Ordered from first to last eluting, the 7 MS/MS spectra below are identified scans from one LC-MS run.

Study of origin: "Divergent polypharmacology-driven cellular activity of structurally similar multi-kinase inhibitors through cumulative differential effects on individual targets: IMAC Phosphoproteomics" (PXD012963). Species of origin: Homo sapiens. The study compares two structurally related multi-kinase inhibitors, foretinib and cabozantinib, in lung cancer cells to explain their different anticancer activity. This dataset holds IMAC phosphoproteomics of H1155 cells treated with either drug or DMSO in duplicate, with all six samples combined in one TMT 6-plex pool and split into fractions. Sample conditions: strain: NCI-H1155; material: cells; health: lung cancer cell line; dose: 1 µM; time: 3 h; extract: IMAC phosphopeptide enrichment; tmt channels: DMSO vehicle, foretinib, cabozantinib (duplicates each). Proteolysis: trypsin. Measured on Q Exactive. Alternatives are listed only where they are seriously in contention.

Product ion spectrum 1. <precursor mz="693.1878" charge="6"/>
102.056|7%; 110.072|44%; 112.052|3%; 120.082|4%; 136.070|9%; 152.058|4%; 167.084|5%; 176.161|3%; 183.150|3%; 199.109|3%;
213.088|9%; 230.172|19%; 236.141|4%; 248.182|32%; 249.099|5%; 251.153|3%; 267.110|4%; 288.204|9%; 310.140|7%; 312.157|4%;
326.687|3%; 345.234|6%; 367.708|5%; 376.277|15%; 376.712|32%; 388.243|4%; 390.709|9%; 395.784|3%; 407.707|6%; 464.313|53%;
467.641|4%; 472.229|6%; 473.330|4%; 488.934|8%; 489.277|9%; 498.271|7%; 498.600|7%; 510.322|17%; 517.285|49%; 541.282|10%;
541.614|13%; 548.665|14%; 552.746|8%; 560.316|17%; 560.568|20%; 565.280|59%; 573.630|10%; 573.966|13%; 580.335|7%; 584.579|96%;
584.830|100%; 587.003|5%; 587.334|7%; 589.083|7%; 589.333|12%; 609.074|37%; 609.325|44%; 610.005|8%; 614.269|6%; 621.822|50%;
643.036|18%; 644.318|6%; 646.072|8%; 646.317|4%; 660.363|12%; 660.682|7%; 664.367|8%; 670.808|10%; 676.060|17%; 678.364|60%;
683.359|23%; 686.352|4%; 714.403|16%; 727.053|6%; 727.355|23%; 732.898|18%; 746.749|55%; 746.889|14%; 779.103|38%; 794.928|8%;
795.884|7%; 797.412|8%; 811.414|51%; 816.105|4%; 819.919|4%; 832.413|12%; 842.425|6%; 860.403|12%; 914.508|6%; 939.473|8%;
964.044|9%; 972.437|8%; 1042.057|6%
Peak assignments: 376.28 (y1), 395.78 (y3++), 464.31 (y4++), 510.32 (y7+++), 548.67 (y8+++), 587.00 (y9+++), 388.24 (b2), 517.29 (b3), 614.27 (b9++), 670.81 (b10++), 727.36 (b11++), 795.88 (b12++), 860.40 (b13++), 964.04 (y11-H3PO4++), 683.36 (b5-H3PO4), 565.28 (b9-H3PO4++), 621.82 (b10-H3PO4++), 678.36 (b11-H3PO4++), 746.89 (b12-H3PO4++), 811.41 (b13-H3PO4++), 310.14 (internal PPD), 312.16 (internal PDV), 102.06 (E immonium), 110.07 (H immonium), 230.17 (intact tag), 587.33 (y9+++ iso1)
Shortlist:
1. (tmt)-TGEPS(ph)PPHDILHEPPDVVS(ph)DDEK(tmt)DHGK(tmt)K(tmt) at M+2 - very strong, 99%
Monoisotopic mass: 4151.0425 Da; Explained intensity: 39%; Cleavages seen: 13 of 27; Observed mass: 4153.083 Da (M+2 peak); Residues whose order the peaks leave open: T1-G2, P4-D9, P14-S19, E22-D24, G26-K27

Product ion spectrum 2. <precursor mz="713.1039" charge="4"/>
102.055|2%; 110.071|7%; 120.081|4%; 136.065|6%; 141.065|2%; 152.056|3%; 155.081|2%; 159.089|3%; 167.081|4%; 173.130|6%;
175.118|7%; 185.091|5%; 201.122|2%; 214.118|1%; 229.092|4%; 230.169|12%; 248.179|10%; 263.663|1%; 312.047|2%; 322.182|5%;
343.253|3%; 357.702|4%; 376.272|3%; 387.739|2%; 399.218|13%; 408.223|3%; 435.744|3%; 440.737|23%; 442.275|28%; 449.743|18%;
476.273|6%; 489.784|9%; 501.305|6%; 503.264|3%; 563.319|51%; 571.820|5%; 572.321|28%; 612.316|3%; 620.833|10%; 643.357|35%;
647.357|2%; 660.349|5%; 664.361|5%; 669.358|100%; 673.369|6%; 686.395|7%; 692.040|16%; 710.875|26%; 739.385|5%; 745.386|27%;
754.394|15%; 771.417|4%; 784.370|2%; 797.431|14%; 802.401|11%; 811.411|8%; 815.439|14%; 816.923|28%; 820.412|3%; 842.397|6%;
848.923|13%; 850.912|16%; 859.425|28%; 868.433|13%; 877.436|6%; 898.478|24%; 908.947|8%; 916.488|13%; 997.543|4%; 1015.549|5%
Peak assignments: 175.12 (y1), 387.74 (y5++), 489.78 (y7++), 563.32 (y8++), 620.83 (y9++), 669.36 (y10++), 343.25 (b1), 572.32 (b4), 643.36 (b5), 815.44 (b7), 916.49 (b8), 1015.55 (b9), 612.32 (y9-NH3++), 660.35 (y10-H2O++), 710.88 (y11-H3PO4++), 754.39 (y12-H3PO4++), 811.41 (y13-H3PO4++), 868.43 (y14-H3PO4++), 797.43 (b7-H2O), 898.48 (b8-H2O), 997.54 (b9-H2O), 201.12 (internal TV), 214.12 (internal VN), 229.09 (internal NN), 120.08 (F immonium), 230.17 (intact tag)
Shortlist:
1. (tmt)-IGGDAATTVNNST(ph)PDFGFGGQK(tmt)R at M+1 - strong, 90%
2. (tmt)-IGGDAATTVNNS(ph)TPDFGFGGQK(tmt)R at M+1 - very weak, 5%
Monoisotopic mass: 2847.3958 Da; Explained intensity: 53%; Cleavages seen: 12 of 22; Observed mass: 2848.386 Da (M+1 peak); Residues whose order the peaks leave open: G2-D4, A6-T7, N10-T13, G17-F18, G19-K22

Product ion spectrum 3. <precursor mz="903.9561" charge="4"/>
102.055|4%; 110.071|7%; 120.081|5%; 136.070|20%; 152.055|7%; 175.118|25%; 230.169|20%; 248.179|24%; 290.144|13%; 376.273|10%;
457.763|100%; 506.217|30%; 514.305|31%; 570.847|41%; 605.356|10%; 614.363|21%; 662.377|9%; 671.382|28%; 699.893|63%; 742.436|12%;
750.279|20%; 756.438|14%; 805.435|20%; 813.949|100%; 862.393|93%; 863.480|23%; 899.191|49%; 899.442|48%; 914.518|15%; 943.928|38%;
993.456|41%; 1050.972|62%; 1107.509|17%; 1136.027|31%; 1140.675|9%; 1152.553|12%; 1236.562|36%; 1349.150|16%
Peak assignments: 175.12 (y1), 290.14 (y2), 506.22 (y4), 750.28 (y6), 862.39 (y12++), 943.93 (y13++), 993.46 (y14++), 1050.97 (y15++), 1107.51 (y16++), 1136.03 (y17++), 1236.56 (y19++), 914.52 (b6), 457.76 (b6++), 514.31 (b7++), 1140.68 (b8), 570.85 (b8++), 614.36 (b9++), 671.38 (b10++), 699.89 (b11++), 756.44 (b12++), 813.95 (b13++), 863.48 (b14++), 605.36 (b9-H2O++), 662.38 (b10-H2O++), 805.44 (b13-NH3++), 899.44 (parent-NH3++++), 102.06 (E immonium), 120.08 (F immonium), 230.17 (intact tag)
Shortlist:
1. (tmt)-QRITADLLSNGIDVYPQK(tmt)EFDEDSEDR at M+1 - very strong, 99%
Monoisotopic mass: 3610.8157 Da; Explained intensity: 86%; Cleavages seen: 14 of 26; Observed mass: 3611.795 Da (M+1 peak); Residues whose order the peaks leave open: Q1-D6, P16-D21, E22-D23, S24-E25

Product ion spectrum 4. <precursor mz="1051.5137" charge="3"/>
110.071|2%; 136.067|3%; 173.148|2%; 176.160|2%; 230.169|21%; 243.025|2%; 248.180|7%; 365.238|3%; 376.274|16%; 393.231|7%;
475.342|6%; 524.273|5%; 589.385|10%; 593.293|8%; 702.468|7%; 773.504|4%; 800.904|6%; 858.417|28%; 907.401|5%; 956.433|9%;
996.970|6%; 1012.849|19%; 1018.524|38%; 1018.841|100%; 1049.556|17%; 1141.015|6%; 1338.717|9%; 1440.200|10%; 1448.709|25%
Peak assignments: 376.27 (y1), 475.34 (y2), 589.39 (y3), 702.47 (y4), 773.50 (y5), 1338.72 (y10), 1049.56 (y15++), 393.23 (b1), 524.27 (b2), 907.40 (b11++), 593.29 (b3-H3PO4), 956.43 (b6-H3PO4), 800.90 (b10-H3PO4++), 858.42 (b11-H3PO4++), 996.97 (b13-H3PO4++), 1141.02 (b16-H3PO4++), 365.24 (a1), 1018.52 (parent-H3PO4+++), 230.17 (intact tag)
Shortlist:
1. (tmt)-YMS(ph)FTDK(tmt)SAEDYNSSNALNVK(tmt) at M+1 - strong, 95%
Monoisotopic mass: 3150.5189 Da; Explained intensity: 55%; Cleavages seen: 9 of 20; Observed mass: 3151.519 Da (M+1 peak); Residues whose order the peaks leave open: S3-D6, K7-D11, Y12-N16

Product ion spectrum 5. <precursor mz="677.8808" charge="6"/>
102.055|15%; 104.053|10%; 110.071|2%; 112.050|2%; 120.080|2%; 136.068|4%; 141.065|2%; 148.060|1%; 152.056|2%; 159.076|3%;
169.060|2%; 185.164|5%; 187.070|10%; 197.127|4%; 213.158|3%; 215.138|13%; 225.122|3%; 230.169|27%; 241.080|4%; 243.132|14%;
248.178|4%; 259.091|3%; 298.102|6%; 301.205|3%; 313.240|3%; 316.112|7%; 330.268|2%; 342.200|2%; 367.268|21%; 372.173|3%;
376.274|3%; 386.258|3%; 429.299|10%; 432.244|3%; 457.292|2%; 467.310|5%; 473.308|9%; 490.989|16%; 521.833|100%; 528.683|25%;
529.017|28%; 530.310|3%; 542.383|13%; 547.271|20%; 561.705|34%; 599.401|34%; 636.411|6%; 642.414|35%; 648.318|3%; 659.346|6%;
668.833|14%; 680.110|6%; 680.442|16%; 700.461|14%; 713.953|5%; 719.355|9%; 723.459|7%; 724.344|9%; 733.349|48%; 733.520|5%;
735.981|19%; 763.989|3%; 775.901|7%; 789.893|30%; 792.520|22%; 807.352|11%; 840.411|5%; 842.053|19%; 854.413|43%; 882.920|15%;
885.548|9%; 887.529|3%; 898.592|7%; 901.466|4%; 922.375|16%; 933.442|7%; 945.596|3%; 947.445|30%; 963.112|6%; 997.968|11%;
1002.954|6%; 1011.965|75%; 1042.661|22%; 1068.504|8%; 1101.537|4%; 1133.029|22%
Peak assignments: 376.27 (y1), 367.27 (y2++), 473.31 (y4++), 1042.66 (y5), 521.83 (y5++), 700.46 (y6++), 467.31 (y6+++), 735.98 (y7++), 490.99 (y7+++), 792.52 (y8++), 528.68 (y8+++), 842.05 (y9++), 561.71 (y9+++), 898.59 (y10++), 599.40 (y10+++), 963.11 (y11++), 642.41 (y11+++), 680.11 (y12+++), 301.21 (b1), 432.24 (b2), 547.27 (b3), 807.35 (b5), 922.38 (b6), 668.83 (b8++), 733.35 (b9++), 789.89 (b10++), 854.41 (b11++), 882.92 (b12++), 947.45 (b13++), 1011.97 (b14++), 1068.50 (b15++), 1133.03 (b16++), 724.34 (b9-H2O++), 1002.95 (b14-H2O++), 159.08 (internal EG-CO), 169.06 (internal EG-H2O), 185.16 (internal IV-CO), 187.07 (internal EG), 213.16 (internal IV), 215.14 (internal EI-CO), 225.12 (internal EI-H2O), 241.08 (internal EE-H2O), 243.13 (internal EI), 259.09 (internal EE), 298.10 (internal EGE-H2O), 316.11 (internal EGE), 342.20 (internal EIV), 372.17 (internal EIE), 429.30 (internal AK(tmt)), 530.31 (internal N(deam)GK(tmt)), 542.38 (internal LAK(tmt)), 659.35 (internal N(deam)GK(tmt)E), 102.06 (E immonium), 104.05 (M immonium), 230.17 (intact tag), 529.02 (y8+++ iso1), 680.44 (y12+++ iso1)
Shortlist:
1. (tmt)-AMDEMN(deam)GK(tmt)EIEGEEIEIVLAK(tmt)PPDK(tmt)K(tmt) at M+2 - strong, 90%
Monoisotopic mass: 4059.2498 Da; Explained intensity: 88%; Cleavages seen: 22 of 25; Observed mass: 4061.241 Da (M+2 peak); Residues whose order the peaks leave open: E4-M5, G7-K8, P23-D24

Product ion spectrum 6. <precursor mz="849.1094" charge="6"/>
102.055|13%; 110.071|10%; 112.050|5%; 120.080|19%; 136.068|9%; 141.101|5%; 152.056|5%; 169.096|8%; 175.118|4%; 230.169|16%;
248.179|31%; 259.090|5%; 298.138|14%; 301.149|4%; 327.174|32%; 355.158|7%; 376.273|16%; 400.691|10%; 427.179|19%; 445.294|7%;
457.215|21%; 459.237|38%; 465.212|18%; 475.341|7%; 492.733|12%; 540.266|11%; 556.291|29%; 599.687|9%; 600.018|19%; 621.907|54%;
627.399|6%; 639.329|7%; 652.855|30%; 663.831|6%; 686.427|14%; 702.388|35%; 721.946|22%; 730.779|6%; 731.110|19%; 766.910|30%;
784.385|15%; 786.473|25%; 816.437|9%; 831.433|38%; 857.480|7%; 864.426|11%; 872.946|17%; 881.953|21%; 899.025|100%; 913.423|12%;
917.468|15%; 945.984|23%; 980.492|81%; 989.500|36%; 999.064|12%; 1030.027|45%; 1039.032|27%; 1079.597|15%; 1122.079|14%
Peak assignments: 376.27 (y1), 475.34 (y2), 621.91 (y7++), 686.43 (y8++), 721.95 (y9++), 786.47 (y10++), 899.03 (y12++), 599.69 (y12+++), 999.06 (y14++), 652.86 (b7++), 702.39 (b8++), 766.91 (b9++), 831.43 (b10++), 881.95 (b11++), 917.47 (b12++), 945.98 (b13++), 989.50 (b14++), 1039.03 (b15++), 872.95 (b11-H2O++), 980.49 (b14-H2O++), 1030.03 (b15-H2O++), 141.10 (internal PA-CO), 169.10 (internal PA), 259.09 (internal EE), 298.14 (internal PAE), 355.16 (internal EPQ), 427.18 (internal PAEE), 540.27 (internal PAEEL), 639.33 (internal PAEELV), 102.06 (E immonium), 230.17 (intact tag), 600.02 (y12+++ iso1)
Shortlist:
1. (tmt)-TEEQK(tmt)TEVEETAGSVPAEELVEMDAEPQEAEPAK(tmt)ELVK(tmt) at M+3 - strong, 90%
Monoisotopic mass: 5085.6251 Da; Explained intensity: 68%; Cleavages seen: 17 of 37; Observed mass: 5088.613 Da (M+3 peak); Residues whose order the peaks leave open: T1-E7, P16-D24, A25-E26, P27-Q28, P32-L36

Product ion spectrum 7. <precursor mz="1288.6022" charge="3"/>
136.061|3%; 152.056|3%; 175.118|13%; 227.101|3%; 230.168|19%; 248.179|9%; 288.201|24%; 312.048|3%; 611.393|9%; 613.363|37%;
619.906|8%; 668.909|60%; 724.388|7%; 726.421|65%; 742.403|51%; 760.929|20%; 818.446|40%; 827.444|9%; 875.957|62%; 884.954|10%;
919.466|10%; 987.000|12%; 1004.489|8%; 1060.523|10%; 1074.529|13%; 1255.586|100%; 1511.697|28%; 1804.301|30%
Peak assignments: 175.12 (y1), 288.20 (y2), 613.36 (y5), 742.40 (y6), 1004.49 (y8), 611.39 (b4++), 668.91 (b5++), 726.42 (b6++), 724.39 (y6-H2O), 760.93 (b7-H3PO4++), 818.45 (b8-H3PO4++), 875.96 (b9-H3PO4++), 919.47 (b10-H3PO4++), 1074.53 (b12-H3PO4++), 1511.70 (b20-H3PO4++), 227.10 (internal EP), 230.17 (intact tag)
Shortlist:
1. (tmt)-K(tmt)K(tmt)YNDDS(ph)DDSYFTSSSSYFDEPVELR at M+2 - strong, 95%
Monoisotopic mass: 3860.7915 Da; Explained intensity: 70%; Cleavages seen: 8 of 25; Observed mass: 3862.785 Da (M+2 peak); Residues whose order the peaks leave open: K1-N4, S7-Y18, F19-D20, P22-E24